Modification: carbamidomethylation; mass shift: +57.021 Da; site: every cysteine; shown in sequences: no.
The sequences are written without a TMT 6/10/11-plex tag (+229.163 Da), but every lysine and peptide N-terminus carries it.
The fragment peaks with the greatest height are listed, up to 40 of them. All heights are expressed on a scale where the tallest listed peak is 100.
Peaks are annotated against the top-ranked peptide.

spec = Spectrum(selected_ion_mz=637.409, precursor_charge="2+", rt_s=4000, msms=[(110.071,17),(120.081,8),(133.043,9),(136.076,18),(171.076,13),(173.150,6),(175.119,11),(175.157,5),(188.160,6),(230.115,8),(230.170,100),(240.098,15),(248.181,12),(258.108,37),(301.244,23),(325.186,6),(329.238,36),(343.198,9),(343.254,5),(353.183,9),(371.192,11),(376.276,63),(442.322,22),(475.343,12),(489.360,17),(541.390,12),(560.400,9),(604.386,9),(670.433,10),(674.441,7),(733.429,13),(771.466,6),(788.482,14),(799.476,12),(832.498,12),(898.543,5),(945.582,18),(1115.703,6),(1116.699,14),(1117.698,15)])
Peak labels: 230.170 = tag ion | 376.276 = y1 | 329.238 = b1 | 301.244 = a1 | 442.322 = b2 | 945.582 = y6 | 733.429 = y4 | 475.343 = y2 | 799.476 = b5 | 541.390 = b3 | 832.498 = y5 | 670.433 = b4 | 604.386 = y3 | 898.543 = b6
Peptide: VLVEEVK, probability 0.99
Modifications: only the fixed ones; Molecular formula: C53[13C]8H106N10[15N]2O16; Monoisotopic mass: 1272.8059 Da; Explained intensity: 54%; Measured neutral mass: 1272.803 Da; Residues whose order the peaks leave open: none

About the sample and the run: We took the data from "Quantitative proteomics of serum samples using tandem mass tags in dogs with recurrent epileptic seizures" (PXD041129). Organism of origin: Canis lupus. Sample conditions: material: serum. Enzyme: trypsin. Acquisition was done on Q Exactive.